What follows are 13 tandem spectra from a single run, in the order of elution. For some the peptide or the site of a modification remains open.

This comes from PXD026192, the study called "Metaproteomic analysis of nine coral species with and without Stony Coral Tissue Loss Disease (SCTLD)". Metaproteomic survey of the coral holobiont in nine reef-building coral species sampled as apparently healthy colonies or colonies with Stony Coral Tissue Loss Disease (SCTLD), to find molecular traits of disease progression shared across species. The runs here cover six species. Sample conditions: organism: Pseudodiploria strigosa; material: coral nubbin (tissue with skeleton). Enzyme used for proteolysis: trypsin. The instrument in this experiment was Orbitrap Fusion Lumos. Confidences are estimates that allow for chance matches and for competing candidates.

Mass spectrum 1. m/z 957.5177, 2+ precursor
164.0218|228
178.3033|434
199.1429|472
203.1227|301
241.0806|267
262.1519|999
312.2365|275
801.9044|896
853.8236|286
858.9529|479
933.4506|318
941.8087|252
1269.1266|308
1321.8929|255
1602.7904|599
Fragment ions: 262.15 (y2) | 1602.79 (y14) | 801.90 (y14^2) | 199.14 (b2)
Possible peptides:
* VVLPSKEDVKEEAIN(+0.98)SR, uncertain, 45%

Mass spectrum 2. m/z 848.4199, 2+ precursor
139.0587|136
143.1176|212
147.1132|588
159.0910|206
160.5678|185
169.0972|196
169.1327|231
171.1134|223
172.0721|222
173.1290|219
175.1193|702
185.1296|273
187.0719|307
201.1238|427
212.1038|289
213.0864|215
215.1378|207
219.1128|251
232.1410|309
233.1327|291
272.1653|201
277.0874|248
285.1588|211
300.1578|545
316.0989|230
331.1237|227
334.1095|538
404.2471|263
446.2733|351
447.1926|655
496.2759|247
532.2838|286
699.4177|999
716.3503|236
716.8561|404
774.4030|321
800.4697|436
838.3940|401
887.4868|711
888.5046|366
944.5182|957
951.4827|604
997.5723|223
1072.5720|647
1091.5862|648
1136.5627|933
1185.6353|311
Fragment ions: 175.12 (y1) | 232.14 (y2) | 446.27 (y4) | 699.42 (y7) | 800.47 (y8) | 944.52 (y10) | 1091.59 (y11) | 169.10 (b2-H2O) | 331.12 (int SDQ)
Possible peptides:
* VSSSDQFGSTPGVTLGR picked at isotope +1, probable, 90%
* VSSSDQ(+0.98)FGSTPGVTLGR, outside chance, 10%
Intensity explained: 27%
Bonds covered: 7 of 16

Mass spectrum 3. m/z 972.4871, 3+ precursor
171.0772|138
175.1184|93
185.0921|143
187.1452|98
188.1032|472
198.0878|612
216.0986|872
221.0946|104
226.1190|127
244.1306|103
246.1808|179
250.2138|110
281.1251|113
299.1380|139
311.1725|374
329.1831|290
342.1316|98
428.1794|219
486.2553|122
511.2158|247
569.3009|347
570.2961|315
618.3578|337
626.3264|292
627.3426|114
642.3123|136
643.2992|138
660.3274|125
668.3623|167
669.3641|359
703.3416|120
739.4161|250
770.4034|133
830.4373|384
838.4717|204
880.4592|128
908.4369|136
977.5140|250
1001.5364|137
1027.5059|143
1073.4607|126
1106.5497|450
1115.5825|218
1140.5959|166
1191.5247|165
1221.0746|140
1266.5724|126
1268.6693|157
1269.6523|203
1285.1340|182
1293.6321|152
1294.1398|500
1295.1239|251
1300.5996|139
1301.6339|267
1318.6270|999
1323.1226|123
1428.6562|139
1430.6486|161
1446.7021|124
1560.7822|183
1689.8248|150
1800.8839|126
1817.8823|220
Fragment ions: 246.18 (y2) | 618.36 (y5) | 830.44 (y7) | 977.51 (y8) | 1106.55 (y9) | 1318.63 (y11) | 1560.78 (y13) | 1689.82 (y14) | 1817.88 (y15) | 1294.14 (y22^2) | 216.10 (b2) | 329.18 (b3) | 1300.60 (y11-H2O) | 1430.65 (y12-NH3) | 1285.13 (y22-H2O^2) | 198.09 (b2-H2O) | 311.17 (b3-H2O) | 188.10 (a2) | 185.09 (int PS) | 281.13 (int PSN-H2O) | 299.14 (int PSN) | 342.13 (int Q(+0.98)PD) | 428.18 (int PSNE) | 642.31 (int PSNETL)
Possible peptides:
* NTLPSNETLKQELQ(+0.98)PDEFPDRSEVK, uncertain, 40%
* NTLPSNETLKQ(+0.98)ELQPDEFPDRSEVK, outside chance, 25%
* NTLPSNETLKQELQPDEFPDRSEVK picked at isotope +1, outside chance, 10%
* NTLPSN(+0.98)ETLKQELQPDEFPDRSEVK, outside chance, 5%

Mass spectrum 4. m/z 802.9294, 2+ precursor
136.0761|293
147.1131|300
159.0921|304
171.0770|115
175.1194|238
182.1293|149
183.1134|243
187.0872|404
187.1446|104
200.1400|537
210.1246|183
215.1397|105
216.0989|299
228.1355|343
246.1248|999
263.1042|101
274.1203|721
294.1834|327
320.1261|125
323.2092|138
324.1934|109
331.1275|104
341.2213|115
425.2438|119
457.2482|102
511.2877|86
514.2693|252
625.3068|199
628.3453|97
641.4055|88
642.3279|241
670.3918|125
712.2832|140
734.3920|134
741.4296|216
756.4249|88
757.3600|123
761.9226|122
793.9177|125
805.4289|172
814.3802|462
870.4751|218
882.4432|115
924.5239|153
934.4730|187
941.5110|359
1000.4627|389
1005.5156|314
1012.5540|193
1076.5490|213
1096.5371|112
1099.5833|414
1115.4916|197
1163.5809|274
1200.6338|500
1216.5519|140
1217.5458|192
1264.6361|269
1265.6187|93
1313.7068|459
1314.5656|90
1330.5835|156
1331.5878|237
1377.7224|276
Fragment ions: 175.12 (y1) | 734.39 (y6) | 805.43 (y7) | 934.47 (y8) | 1005.52 (y9) | 1076.55 (y10) | 1163.58 (y11) | 228.14 (b2) | 341.22 (b3) | 670.39 (y6-CH4SO) | 741.43 (y7-CH4SO) | 870.48 (y8-CH4SO) | 941.51 (y9-CH4SO) | 1012.55 (y10-CH4SO) | 1099.58 (y11-CH4SO) | 210.12 (b2-H2O) | 323.21 (b3-H2O) | 324.19 (b3-NH3) | 200.14 (a2)
Possible peptides:
* QVLVSAAEAAEM(+15.99)IVR picked at isotope +2, secure, 99%
Intensity explained: 30%
Bonds covered: 9 of 14

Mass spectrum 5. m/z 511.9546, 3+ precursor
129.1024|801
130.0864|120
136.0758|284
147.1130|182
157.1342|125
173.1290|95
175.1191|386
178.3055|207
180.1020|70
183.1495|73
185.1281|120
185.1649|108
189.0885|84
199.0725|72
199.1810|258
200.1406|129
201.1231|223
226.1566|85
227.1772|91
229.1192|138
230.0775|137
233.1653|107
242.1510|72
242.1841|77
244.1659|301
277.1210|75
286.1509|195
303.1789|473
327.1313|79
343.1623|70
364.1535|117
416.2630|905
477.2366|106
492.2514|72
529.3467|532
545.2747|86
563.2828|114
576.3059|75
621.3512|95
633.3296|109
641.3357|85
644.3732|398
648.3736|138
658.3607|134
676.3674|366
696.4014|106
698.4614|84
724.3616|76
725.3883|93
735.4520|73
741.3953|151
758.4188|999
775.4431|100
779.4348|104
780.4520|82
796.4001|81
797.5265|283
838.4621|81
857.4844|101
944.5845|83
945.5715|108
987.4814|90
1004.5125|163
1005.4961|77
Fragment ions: 175.12 (y1) | 303.18 (y2) | 416.26 (y3) | 529.35 (y4) | 644.37 (y5) | 758.42 (y6) | 857.48 (y7) | 200.14 (b2) | 563.28 (b5) | 676.37 (b6) | 775.44 (b7) | 1004.51 (b9) | 286.15 (y2-NH3) | 741.40 (y6-NH3) | 545.27 (b5-H2O) | 658.36 (b6-H2O) | 987.48 (b9-NH3) | 648.37 (a6) | 173.13 (int SL-CO) | 199.18 (int LI-CO) | 201.12 (int SL) | 227.18 (int LI) | 229.12 (int DL) | 230.08 (int ND) | 242.15 (int IQ) | 277.12 (int FE) | 343.16 (int NDL) | 364.15 (int FES) | 477.24 (int FESL)
Possible peptides:
* AKFESLVNDLIQR picked at isotope +1, secure, 98%
Intensity explained: 59%
Bonds covered: 9 of 12

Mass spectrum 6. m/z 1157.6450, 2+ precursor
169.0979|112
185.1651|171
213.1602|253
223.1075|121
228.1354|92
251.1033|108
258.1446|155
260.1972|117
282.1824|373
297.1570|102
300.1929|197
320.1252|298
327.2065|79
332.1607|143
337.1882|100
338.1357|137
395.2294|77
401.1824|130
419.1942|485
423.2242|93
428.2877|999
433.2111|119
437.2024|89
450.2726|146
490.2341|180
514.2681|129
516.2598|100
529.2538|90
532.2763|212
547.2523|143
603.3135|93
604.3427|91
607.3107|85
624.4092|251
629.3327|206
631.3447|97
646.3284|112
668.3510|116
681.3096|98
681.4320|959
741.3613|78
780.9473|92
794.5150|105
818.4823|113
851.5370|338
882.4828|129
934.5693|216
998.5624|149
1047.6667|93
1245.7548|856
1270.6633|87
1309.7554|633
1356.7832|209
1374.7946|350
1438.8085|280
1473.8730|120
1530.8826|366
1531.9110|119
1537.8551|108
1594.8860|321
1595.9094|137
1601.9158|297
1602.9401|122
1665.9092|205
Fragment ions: nothing assigned
Possible peptides: unknown

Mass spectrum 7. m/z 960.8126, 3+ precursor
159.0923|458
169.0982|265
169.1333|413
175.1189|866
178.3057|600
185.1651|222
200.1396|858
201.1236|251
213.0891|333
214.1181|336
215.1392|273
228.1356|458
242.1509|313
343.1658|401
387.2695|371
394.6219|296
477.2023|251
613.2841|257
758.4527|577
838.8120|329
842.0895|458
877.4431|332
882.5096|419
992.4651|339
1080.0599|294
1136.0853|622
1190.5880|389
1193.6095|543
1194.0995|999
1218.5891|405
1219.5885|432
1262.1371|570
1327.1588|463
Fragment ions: 175.12 (y1) | 387.27 (y3) | 758.45 (y7) | 1218.59 (y11) | 1136.09 (y20^2) | 1193.61 (y21^2) | 1262.14 (y22^2) | 228.14 (b2) | 477.20 (b4-NH3) | 200.14 (a2) | 1219.59 (y11 13C)
Possible peptides:
* NLEHDIQALRDQLDEESDAKGDVLR picked at isotope +1, probable, 90%
Intensity explained: 41%
Bonds covered: 8 of 24

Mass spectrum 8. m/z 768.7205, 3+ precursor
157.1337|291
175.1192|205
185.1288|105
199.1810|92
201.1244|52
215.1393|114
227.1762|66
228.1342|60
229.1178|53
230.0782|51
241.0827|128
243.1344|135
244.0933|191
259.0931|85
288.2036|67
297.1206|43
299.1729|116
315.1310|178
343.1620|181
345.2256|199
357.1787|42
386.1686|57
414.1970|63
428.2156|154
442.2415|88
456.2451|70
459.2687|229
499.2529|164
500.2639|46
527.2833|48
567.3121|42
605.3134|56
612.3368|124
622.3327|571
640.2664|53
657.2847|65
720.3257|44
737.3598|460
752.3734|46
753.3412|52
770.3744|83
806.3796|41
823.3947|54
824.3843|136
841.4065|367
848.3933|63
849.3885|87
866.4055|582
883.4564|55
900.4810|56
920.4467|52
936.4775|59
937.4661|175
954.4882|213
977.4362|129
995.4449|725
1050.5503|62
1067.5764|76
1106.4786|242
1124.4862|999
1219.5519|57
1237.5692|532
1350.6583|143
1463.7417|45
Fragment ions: nothing assigned
Possible peptides: no reliable match

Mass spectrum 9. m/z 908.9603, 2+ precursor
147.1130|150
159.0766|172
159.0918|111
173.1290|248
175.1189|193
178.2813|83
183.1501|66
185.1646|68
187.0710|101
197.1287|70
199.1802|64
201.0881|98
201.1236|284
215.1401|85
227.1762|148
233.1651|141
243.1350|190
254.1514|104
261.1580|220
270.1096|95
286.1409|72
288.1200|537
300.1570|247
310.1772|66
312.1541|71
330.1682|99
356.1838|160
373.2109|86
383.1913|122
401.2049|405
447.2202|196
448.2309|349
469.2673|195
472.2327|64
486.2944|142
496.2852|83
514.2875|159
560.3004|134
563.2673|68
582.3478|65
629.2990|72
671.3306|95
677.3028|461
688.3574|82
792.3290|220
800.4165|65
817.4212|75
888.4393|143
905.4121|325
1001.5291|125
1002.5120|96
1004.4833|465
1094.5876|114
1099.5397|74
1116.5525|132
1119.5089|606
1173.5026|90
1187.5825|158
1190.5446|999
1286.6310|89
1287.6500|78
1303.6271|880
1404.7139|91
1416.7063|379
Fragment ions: nothing assigned
Possible peptides: no peptide assigned

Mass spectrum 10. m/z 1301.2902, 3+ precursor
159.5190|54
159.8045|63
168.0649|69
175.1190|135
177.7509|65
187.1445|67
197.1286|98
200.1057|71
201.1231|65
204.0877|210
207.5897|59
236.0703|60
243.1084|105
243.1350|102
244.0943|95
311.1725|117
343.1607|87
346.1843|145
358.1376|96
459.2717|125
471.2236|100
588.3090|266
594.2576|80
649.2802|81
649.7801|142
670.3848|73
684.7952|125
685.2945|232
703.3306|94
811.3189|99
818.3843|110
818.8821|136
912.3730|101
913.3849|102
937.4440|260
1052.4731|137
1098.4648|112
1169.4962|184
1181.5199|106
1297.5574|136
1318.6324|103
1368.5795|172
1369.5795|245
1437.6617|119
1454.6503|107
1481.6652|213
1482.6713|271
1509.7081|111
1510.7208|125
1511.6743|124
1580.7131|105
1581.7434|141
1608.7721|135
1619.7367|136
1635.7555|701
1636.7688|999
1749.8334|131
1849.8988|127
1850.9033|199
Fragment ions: 175.12 (y1) | 346.18 (y3) | 459.27 (y4) | 588.31 (y5) | 703.33 (y6) | 937.44 (y8) | 1052.47 (y9) | 1437.66 (y13) | 1635.76 (y15) | 818.38 (y15^2) | 1849.90 (y17) | 343.16 (b4) | 811.32 (b8) | 912.37 (b9) | 1098.46 (b10) | 1169.50 (b11) | 1297.56 (b12) | 649.28 (b12^2) | 1368.58 (b13) | 684.80 (b13^2) | 1481.67 (b14) | 1580.71 (b15) | 201.12 (int SL) | 243.11 (int GAN) | 243.14 (int EL) | 244.09 (int QD) | 358.14 (int DGAN) | 649.78 (b12^2 13C) | 685.29 (b13^2 13C) | 818.88 (y15^2 13C) | 1369.58 (b13 13C) | 1482.67 (b14 13C) | 1636.77 (y15 13C) | 1850.90 (y17 13C)
Possible peptides:
* AAAETDDHTWAQAIVDGANITLPTGSLQDAYDELGNR picked at isotope +2, probable, 95%
Intensity explained: 72%
Bonds covered: 19 of 36

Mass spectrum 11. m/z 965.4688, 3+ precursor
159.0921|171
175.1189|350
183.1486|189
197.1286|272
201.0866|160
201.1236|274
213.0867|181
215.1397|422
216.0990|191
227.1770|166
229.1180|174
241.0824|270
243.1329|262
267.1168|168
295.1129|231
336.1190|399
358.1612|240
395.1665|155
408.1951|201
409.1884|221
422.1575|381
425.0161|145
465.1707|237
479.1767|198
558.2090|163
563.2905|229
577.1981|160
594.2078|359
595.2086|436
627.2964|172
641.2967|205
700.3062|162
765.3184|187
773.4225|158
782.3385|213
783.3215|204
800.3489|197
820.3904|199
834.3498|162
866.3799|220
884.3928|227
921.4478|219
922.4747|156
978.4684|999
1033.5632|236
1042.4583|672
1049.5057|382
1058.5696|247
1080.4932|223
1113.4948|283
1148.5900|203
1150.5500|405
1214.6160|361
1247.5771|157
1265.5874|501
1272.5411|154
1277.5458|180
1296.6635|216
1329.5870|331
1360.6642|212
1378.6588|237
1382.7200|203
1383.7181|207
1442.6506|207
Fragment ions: 175.12 (y1) | 409.19 (y3) | 627.30 (y5) | 884.39 (y7) | 1042.46 (y9) | 1113.49 (y10) | 1329.59 (y12) | 1442.65 (y13) | 243.13 (b2) | 358.16 (b3) | 800.35 (b7) | 563.29 (y5-CH4SO) | 820.39 (y7-CH4SO) | 866.38 (y7-H2O) | 921.45 (y8-CH4SO) | 978.47 (y9-CH4SO) | 1049.51 (y10-CH4SO) | 1150.55 (y11-CH4SO) | 1378.66 (y13-CH4SO) | 782.34 (b7-H2O) | 783.32 (b7-NH3) | 1080.49 (b10-NH3) | 215.14 (a2)
Possible peptides:
* EIDVDNNPSILEILDTAGTEQFASM(+15.99)R, probable, 90%
Intensity explained: 44%
Bonds covered: 11 of 25

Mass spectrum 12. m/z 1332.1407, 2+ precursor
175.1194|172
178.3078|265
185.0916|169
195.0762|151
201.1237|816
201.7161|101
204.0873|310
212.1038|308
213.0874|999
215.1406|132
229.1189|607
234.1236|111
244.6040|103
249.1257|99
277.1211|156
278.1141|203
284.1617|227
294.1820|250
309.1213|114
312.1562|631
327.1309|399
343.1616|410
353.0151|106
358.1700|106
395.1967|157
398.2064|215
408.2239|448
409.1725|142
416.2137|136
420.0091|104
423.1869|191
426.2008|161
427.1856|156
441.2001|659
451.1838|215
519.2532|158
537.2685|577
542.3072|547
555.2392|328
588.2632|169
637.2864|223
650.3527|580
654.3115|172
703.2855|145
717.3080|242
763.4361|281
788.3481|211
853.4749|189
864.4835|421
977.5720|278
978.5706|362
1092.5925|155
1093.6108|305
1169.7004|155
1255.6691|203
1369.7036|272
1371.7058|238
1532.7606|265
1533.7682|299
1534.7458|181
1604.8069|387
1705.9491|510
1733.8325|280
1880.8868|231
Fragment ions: 294.18 (y2) | 408.22 (y3) | 537.27 (y4) | 650.35 (y5) | 763.44 (y6) | 864.48 (y7) | 977.57 (y8) | 1092.59 (y9) | 1255.67 (y10) | 1369.70 (y11) | 1532.76 (y12) | 229.12 (b2) | 343.16 (b3) | 555.24 (b5) | 654.31 (b6) | 519.25 (y4-H2O) | 423.19 (b4-NH3) | 637.29 (b6-NH3) | 201.12 (a2) | 312.16 (int PDV) | 327.13 (int NPD) | 426.20 (int NPDV) | 441.20 (int PDVE) | 717.31 (int PDVEFE) | 978.57 (y8 13C) | 1533.77 (y12 13C)
Possible peptides:
* DINPDVEFEAYNYN(+0.98)ITLLENFK picked at isotope +1, probable, 90%
Intensity explained: 52%
Bonds covered: 15 of 21

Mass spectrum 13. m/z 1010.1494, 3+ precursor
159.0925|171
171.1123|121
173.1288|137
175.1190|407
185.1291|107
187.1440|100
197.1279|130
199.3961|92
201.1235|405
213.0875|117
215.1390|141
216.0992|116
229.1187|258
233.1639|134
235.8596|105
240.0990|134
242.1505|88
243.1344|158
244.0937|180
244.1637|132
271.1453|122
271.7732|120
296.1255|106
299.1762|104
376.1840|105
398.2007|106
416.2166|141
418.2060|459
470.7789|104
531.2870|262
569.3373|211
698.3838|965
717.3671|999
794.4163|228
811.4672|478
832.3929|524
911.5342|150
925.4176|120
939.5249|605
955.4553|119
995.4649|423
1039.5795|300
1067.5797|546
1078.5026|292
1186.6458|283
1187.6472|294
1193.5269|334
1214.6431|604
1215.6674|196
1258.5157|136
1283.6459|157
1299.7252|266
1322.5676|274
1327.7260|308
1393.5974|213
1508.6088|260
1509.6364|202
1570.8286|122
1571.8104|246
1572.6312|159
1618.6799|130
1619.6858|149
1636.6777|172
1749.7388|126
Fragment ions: 175.12 (y1) | 418.21 (y3) | 531.29 (y4) | 717.37 (y5) | 832.39 (y6) | 995.46 (y7) | 1572.63 (y12) | 569.34 (b5) | 698.38 (b6) | 811.47 (b7) | 939.52 (b8) | 1067.58 (b9) | 1214.64 (b10) | 1327.73 (b11) | 1570.83 (b13) | 911.53 (a8) | 185.13 (int AL) | 215.14 (int LQ(+0.98)-CO) | 216.10 (int QD-CO) | 242.15 (int LQ) | 243.13 (int LQ(+0.98)) | 244.09 (int QD) | 159.09 (W immonium)
Possible peptides:
* LRDALQ(+0.98)LQQFIQDSEDMYDWLNER picked at isotope +1, probable, 90%
Intensity explained: 53%
Bonds covered: 15 of 23